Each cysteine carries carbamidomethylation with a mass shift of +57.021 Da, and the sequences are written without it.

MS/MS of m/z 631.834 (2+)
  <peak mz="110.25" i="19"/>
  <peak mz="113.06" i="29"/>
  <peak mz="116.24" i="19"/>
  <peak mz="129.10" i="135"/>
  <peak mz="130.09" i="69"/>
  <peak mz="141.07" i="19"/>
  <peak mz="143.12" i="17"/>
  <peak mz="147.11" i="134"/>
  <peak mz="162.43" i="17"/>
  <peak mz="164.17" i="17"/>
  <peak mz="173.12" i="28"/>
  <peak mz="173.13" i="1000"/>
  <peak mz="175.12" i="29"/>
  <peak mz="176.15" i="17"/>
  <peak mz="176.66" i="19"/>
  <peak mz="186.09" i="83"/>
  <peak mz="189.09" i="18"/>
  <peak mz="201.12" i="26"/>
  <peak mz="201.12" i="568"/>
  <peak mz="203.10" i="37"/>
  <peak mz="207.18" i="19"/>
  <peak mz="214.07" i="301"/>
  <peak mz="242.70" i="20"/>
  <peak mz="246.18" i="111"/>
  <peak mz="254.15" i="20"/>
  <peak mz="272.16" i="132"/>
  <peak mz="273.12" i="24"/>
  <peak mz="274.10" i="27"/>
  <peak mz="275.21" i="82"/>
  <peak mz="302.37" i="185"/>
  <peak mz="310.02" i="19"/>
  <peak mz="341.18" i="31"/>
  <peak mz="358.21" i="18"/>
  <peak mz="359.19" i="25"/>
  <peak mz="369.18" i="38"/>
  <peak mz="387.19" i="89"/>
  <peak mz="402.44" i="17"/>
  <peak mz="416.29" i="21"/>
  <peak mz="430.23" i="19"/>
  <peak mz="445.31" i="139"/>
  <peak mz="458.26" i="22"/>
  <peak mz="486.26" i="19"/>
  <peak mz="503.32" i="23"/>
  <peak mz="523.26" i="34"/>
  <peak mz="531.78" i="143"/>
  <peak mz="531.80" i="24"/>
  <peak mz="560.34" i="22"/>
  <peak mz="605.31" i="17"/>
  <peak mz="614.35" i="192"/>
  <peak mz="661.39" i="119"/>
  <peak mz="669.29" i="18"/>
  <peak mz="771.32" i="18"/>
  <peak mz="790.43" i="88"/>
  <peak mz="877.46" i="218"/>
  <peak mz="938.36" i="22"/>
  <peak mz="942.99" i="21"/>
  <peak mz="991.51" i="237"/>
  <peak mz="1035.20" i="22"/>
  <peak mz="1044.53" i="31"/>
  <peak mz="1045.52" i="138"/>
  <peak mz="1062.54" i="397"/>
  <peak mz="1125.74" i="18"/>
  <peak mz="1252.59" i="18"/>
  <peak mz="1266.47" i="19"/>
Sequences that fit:
1. SLANSETDGIKK, 99%
Modifications: none
Matched intensity: 72%
From protein: Calmodulin-dependent glutamylase SidJ (sidJ, Q5ZTK6)
Precursor neutral mass: 1261.653 Da
Residues the ladder does not order: S1-L2, G9-I10
Peak assignments:
  <peak mz="110.25" i="19"/> <n/a>
  <peak mz="113.06" i="29"/> <n/a>
  <peak mz="116.24" i="19"/> <n/a>
  <peak mz="129.10" i="135"/> <y1-H2O>
  <peak mz="130.09" i="69"/> <y1-NH3>
  <peak mz="141.07" i="19"/> <n/a>
  <peak mz="143.12" i="17"/> <n/a>
  <peak mz="147.11" i="134"/> <y1>
  <peak mz="162.43" i="17"/> <n/a>
  <peak mz="164.17" i="17"/> <n/a>
  <peak mz="173.12" i="28"/> <n/a>
  <peak mz="173.13" i="1000"/> <a2>
  <peak mz="175.12" i="29"/> <n/a>
  <peak mz="176.15" i="17"/> <n/a>
  <peak mz="176.66" i="19"/> <n/a>
  <peak mz="186.09" i="83"/> <internal-AN>
  <peak mz="189.09" i="18"/> <n/a>
  <peak mz="201.12" i="26"/> <n/a>
  <peak mz="201.12" i="568"/> <b2>
  <peak mz="203.10" i="37"/> <n/a>
  <peak mz="207.18" i="19"/> <n/a>
  <peak mz="214.07" i="301"/> <n/a>
  <peak mz="242.70" i="20"/> <n/a>
  <peak mz="246.18" i="111"/> <n/a>
  <peak mz="254.15" i="20"/> <b3-H2O>
  <peak mz="272.16" i="132"/> <b3>
  <peak mz="273.12" i="24"/> <internal-ANS>
  <peak mz="274.10" i="27"/> <internal-TDG>
  <peak mz="275.21" i="82"/> <y2>
  <peak mz="302.37" i="185"/> <n/a>
  <peak mz="310.02" i="19"/> <n/a>
  <peak mz="341.18" i="31"/> <n/a>
  <peak mz="358.21" i="18"/> <n/a>
  <peak mz="359.19" i="25"/> <n/a>
  <peak mz="369.18" i="38"/> <b4-NH3>
  <peak mz="387.19" i="89"/> <internal-TDGI>
  <peak mz="402.44" i="17"/> <n/a>
  <peak mz="416.29" i="21"/> <n/a>
  <peak mz="430.23" i="19"/> <y8-H2O^2+>
  <peak mz="445.31" i="139"/> <y4>
  <peak mz="458.26" i="22"/> <n/a>
  <peak mz="486.26" i="19"/> <n/a>
  <peak mz="503.32" i="23"/> <n/a>
  <peak mz="523.26" i="34"/> <y10-NH3^2+>
  <peak mz="531.78" i="143"/> <y10^2+>
  <peak mz="531.80" i="24"/> <n/a>
  <peak mz="560.34" i="22"/> <y5>
  <peak mz="605.31" i="17"/> <n/a>
  <peak mz="614.35" i="192"/> <n/a>
  <peak mz="661.39" i="119"/> <y6>
  <peak mz="669.29" i="18"/> <n/a>
  <peak mz="771.32" i="18"/> <n/a>
  <peak mz="790.43" i="88"/> <y7>
  <peak mz="877.46" i="218"/> <y8>
  <peak mz="938.36" i="22"/> <n/a>
  <peak mz="942.99" i="21"/> <n/a>
  <peak mz="991.51" i="237"/> <y9>
  <peak mz="1035.20" i="22"/> <n/a>
  <peak mz="1044.53" i="31"/> <y10-H2O>
  <peak mz="1045.52" i="138"/> <y10-NH3>
  <peak mz="1062.54" i="397"/> <y10>
  <peak mz="1125.74" i="18"/> <n/a>
  <peak mz="1252.59" i="18"/> <n/a>
  <peak mz="1266.47" i="19"/> <n/a>

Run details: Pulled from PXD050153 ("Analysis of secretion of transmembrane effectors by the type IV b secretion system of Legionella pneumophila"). The sample is from Legionella pneumophila. Proteolysis: trypsin. Measured on Q Exactive (HCD).